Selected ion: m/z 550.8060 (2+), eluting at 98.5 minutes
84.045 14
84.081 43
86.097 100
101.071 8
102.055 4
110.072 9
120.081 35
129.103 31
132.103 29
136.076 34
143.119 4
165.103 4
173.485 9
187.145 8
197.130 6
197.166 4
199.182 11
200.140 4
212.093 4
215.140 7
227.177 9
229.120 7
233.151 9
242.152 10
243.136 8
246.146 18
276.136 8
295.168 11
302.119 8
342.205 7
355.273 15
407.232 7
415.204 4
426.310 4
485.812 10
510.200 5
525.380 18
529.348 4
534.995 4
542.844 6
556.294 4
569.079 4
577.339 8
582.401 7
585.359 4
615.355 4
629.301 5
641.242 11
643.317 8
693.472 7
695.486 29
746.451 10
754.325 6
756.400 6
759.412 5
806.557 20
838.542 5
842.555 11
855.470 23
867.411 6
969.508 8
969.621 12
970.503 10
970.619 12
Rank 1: LLDPGM[+15.9949]LVNI [99%]
Formula: C49H85N11O15S | Calculated monoisotopic mass: 1099.5947 Da | Precursor error: +2.5 ppm | Bonds covered: 6 of 9 | Precursor neutral mass: 1099.597 Da
Fragment assignments:
132.103: y1
246.146: y2
759.412: y7
227.177: b2
342.205: b3
643.317: b6
756.400: b7
855.470: b8
969.508: b9
229.120: y2-17
970.503: y9-17
199.182: a2
302.119: internal PGM[+15.9949]
415.204: internal PGM[+15.9949]L
86.097: imm L/I
Looks chimeric with: KLIAVGIFQL, 2+, precursor 551.36. Ions: b3 355.273, y3 407.232, b4 426.310, b5 525.380, y5 577.339, b6 582.401, b7 695.486, b8 842.555, b9 970.619

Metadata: The origin of the sample is Homo sapiens. Sample details: run type: fraction series; strain: SK-N-MC expressing HLA-A*02:01; material: cells; health: Ewing sarcoma; treatment: interferon gamma; dose: 100 IU/mL; time: 24 h; extract: HLA class I peptides (bb7.2 immunoprecipitation); fraction: 6. Peptides analyzed as is, no protease digest. MS2 spectra: HCD, acquired on Orbitrap Fusion.